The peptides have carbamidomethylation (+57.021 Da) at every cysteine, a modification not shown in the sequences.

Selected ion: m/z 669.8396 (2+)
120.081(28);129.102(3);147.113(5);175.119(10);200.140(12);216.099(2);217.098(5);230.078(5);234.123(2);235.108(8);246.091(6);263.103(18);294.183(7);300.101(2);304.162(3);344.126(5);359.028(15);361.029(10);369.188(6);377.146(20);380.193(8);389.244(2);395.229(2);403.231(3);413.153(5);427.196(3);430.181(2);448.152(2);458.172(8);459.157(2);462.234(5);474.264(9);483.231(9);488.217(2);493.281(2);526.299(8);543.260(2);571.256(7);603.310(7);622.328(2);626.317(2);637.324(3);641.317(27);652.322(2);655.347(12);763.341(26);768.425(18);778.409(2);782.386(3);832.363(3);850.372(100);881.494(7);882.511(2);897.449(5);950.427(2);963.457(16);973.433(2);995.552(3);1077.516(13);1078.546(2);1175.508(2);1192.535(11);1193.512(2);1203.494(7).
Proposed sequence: (pyro)-QTMNIIEHIEK
P(correct): 99%
Theoretical neutral mass: 1337.6649 Da; Precursor mass error: -0.2 ppm; Cleavages seen: 7 of 10; Protein match: Uncharacterized protein LOC113504100 isoform X1 (LOC113504100, A0A7E5WPC8); Precursor neutral mass: 1337.665 Da
Assigned peaks:
| m/z | ion |
|---|---|
| 768.425 | y6 |
| 655.347 | y5 |
| 526.299 | y4 |
| 458.172 | b4 |
| 571.256 | b5 |
| 881.494 | y7 |
| 147.113 | y1 |
| 344.126 | b3 |
| 995.552 | y8 |
| 129.102 | y1-H2O |
| 637.324 | y5-H2O |
| 950.427 | b8 |
| 543.260 | a5 |
| 389.244 | y3 |

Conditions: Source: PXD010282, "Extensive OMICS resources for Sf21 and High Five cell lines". Species in the dataset: Spodoptera frugiperda and Trichoplusia ni. Sample details: strain: High Five; material: cells; extract: tryptic peptides, high pH reversed-phase prefractionated; method: MaxQuant Andromeda peak list, HCD FTMS. Protease: trypsin. Peaks come from MaxQuant's processed lists, in which most multiply charged fragments are given as 1+.